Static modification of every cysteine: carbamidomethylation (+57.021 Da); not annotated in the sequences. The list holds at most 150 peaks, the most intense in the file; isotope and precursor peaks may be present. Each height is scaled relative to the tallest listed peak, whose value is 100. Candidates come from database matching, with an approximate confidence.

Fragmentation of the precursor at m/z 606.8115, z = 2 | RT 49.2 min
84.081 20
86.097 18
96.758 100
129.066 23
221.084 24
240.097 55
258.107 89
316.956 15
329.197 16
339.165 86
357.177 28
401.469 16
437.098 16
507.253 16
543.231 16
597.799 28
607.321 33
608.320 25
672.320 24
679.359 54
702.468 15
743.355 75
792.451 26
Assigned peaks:
b2 258.107
b3-H2O 339.165
y7 743.355
b2-H2O 240.097
y7-CH4SO 679.359
b3 357.177
precursor-H2O++ 597.799
y8-CH4SO 792.451
y6 672.320
imm L/I 86.097
Peptide candidates: {"EQVIAAAHAM(ox)R": "90%"}
PTMs: oxidation on M10
Formula: C50H85N17O16S
Intensity explained: 59%
Bonds covered: 4 of 10
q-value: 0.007
Observed mass: 1211.608 Da
Residues the ladder does not order: E1-Q2, A6-R11

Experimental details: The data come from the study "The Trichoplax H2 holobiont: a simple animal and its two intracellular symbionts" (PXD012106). Biological source: Trichoplax sp. H2. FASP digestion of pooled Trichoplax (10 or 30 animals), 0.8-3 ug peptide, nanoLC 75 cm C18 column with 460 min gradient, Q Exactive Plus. Recorded for this sample: material: whole animals. Digest: trypsin. Frag. method: HCD.